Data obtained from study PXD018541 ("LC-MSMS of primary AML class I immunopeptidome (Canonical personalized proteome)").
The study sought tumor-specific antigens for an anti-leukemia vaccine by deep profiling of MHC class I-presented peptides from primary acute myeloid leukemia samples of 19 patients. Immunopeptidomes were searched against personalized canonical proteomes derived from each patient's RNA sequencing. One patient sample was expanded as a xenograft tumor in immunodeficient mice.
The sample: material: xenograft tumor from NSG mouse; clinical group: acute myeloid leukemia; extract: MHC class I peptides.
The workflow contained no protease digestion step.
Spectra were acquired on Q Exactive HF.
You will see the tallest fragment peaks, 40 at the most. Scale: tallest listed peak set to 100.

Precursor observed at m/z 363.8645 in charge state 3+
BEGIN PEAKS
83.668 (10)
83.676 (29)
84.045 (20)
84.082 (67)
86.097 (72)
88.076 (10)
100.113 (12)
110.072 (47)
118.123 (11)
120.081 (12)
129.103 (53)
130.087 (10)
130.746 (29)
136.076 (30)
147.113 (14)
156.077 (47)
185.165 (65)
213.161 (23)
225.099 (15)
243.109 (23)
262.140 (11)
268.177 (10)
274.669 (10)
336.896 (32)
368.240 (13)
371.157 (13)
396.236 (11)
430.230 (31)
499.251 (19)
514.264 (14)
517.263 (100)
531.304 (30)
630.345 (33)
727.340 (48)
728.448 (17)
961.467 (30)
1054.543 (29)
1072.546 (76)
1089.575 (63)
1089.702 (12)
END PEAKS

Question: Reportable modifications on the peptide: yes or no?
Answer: None.

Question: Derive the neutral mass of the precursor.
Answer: From (m/z − 1.00728) × 3 we get 1088.572 Da.

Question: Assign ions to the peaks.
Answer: immonium Q-NH3 (84.045), immonium K-NH3 (84.082), immonium L/I (86.097), immonium H (110.072), immonium Y (136.076), y1 (156.077), y2-H2O (225.099), y2 (243.109), b2-NH3 (268.177), b3-NH3 (396.236), y5 (514.264), y8 (961.467), precursor (1089.575)

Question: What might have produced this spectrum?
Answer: KRQYGTISH 0.99